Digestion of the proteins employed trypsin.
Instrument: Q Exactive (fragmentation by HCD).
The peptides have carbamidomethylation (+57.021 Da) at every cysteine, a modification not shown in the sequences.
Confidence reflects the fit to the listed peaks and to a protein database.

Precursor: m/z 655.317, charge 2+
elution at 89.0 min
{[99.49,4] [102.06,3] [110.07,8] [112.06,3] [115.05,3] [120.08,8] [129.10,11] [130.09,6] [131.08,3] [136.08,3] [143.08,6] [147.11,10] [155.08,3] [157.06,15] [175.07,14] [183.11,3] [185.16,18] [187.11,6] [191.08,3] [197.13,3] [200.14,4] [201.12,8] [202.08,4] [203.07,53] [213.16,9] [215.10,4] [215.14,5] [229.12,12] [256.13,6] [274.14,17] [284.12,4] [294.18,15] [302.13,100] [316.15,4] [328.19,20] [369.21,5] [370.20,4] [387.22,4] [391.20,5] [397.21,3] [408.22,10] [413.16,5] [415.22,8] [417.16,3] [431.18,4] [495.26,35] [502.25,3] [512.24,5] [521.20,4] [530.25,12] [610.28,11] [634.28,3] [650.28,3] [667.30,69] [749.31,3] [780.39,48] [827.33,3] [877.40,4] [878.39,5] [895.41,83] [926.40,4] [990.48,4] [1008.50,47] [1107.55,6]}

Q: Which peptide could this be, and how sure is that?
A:
- SDVLDLGDSNFK (99%)

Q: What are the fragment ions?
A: 120.08: Imm-F; 129.10: y1-H2O+; 130.09: y1-NH3+; 147.11: y1+; 175.07: a2+; 185.16: internal VL-CO; 187.11: internal DV-CO; 201.12: internal LD-CO; 202.08: internal SN; 203.07: b2+; 213.16: internal VL; 215.10: internal DV; 229.12: internal LD; 274.14: a3+; 284.12: b3-H2O+; 294.18: y2+; 302.13: b3+; 328.19: internal DVL; 387.22: a4+; 391.20: y3-NH3+; 397.21: b4-H2O+; 408.22: y3+; 415.22: b4+; 495.26: y4+; 502.25: a5+; 512.24: b5-H2O+; 530.25: b5+; 610.28: y5+; 650.28: y6-NH3+; 667.30: y6+; 780.39: y7+; 878.39: y8-NH3+; 895.41: y8+; 990.48: y9-H2O+; 1008.50: y9+

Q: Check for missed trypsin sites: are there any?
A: Zero missed sites.

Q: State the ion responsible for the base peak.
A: Peak m/z 302.13 -> b3+: the first 3 residues (SDV), charge 1+.

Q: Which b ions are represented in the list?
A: b2, b3, b4 and b5.

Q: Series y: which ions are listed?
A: y1, y2, y3, y4, y5, y6, y7, y8 and y9.